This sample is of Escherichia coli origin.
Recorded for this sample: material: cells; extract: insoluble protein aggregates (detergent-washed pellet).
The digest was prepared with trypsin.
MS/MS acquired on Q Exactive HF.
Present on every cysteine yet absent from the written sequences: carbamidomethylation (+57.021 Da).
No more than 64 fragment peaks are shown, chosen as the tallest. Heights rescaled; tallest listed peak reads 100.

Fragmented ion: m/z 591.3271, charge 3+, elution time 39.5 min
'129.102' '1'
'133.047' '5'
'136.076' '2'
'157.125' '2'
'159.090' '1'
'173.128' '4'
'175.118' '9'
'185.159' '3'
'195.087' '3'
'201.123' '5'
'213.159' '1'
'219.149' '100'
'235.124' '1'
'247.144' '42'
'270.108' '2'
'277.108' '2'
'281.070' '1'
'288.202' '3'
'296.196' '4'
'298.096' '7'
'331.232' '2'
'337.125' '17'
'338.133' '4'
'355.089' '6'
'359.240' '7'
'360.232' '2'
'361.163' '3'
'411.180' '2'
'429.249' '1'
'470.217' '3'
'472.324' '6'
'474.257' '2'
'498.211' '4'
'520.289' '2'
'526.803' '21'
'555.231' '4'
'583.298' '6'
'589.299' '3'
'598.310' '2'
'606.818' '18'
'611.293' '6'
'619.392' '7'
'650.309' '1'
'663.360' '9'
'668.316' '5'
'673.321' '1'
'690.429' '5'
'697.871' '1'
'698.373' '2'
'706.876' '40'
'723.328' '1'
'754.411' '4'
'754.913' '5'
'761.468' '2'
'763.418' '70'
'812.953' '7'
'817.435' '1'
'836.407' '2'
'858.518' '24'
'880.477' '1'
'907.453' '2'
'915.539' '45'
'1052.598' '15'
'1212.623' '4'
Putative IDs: {"FVISLCHGPAAFLALR": "99%"}
Chemical formula: C83H130N22O19S; Monoisotopic mass: 1770.9603 Da; Matched intensity: 82%; Bond coverage: 15 of 15; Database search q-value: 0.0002; Neutral mass: 1770.959 Da; Stretches of unproven order: none
Peak identities: 175.118 [y1]; 288.202 [y2]; 359.240 [y3]; 472.324 [y4]; 619.392 [y5]; 690.429 [y6]; 761.468 [y7]; 858.518 [y8]; 915.539 [y9]; 1052.598 [y10]; 526.803 [y10++]; 1212.623 [y11]; 606.818 [y11++]; 663.360 [y12++]; 706.876 [y13++]; 763.418 [y14++]; 812.953 [y15++]; 247.144 [b2]; 598.310 [y11-NH3++]; 697.871 [y13-H2O++]; 754.411 [y14-H2O++]; 429.249 [b4-H2O]; 219.149 [a2]; 173.128 [IS-CO internal]; 195.087 [HG internal]; 201.123 [IS internal]; 213.159 [VI internal]; 298.096 [CH internal]; 411.180 [LCH internal]; 498.211 [SLCH internal]; 698.373 [y13-H2O++ iso1]; 754.913 [y14-H2O++ iso1]